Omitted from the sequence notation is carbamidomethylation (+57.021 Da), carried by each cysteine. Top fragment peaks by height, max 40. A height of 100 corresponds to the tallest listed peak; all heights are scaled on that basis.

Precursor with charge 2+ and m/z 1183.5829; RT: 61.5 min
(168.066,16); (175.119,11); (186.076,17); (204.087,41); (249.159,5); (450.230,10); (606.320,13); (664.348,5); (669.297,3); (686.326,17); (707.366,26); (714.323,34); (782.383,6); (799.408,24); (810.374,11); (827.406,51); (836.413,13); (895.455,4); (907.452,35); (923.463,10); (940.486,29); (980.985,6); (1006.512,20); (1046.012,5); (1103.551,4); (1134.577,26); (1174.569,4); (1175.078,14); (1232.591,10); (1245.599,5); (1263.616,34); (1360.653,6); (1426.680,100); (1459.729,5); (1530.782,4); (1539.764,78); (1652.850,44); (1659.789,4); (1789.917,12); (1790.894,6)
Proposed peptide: YLEGNHLIYEQVAETGVSSTR
Conf.: 99%
Also possible: none
Elemental formula: C103H160N28O36; Error: -1.6 ppm; Explained intensity: 87%; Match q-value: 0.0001; Source protein: Uncharacterized protein (DPMN_194090, A0A9D3Y3I4); Species: Dreissena polymorpha; Measured neutral mass: 2365.151 Da; Order not fixed by the main ion series: Y1-E3, G4-N5, G16-V17
Marked peaks: 1426.68 y13, 1539.76 y14, 827.41 b7, 1652.85 y15, 907.45 y9, 1263.62 y12, 714.32 b6, 940.49 b8, 707.37 y7, 1134.58 y11, 799.41 a7, 1006.51 y10, 686.33 a6, 1175.08 precursor-NH3²⁺, 606.32 y6, 836.41 y8, 1789.92 y16, 810.37 b7-NH3, 175.12 y1, 923.46 b8-NH3, 450.23 y4, 1232.59 b10, 1360.65 b11, 980.99 y18²⁺, 249.16 a2, 1245.60 y12-H2O, 1459.73 b12, 1046.01 b19²⁺, 1174.57 precursor-H2O²⁺, 1103.55 b9, 1659.79 b14, 895.46 y16²⁺

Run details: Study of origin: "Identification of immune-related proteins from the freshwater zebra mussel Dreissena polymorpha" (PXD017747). In terms of species, the sample is from Dreissena polymorpha. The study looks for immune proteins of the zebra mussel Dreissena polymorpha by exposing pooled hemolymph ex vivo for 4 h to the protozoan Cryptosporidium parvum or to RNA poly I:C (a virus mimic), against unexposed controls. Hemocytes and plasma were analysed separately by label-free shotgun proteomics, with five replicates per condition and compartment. Protein digestion was performed with trypsin. MS used: Q Exactive HF.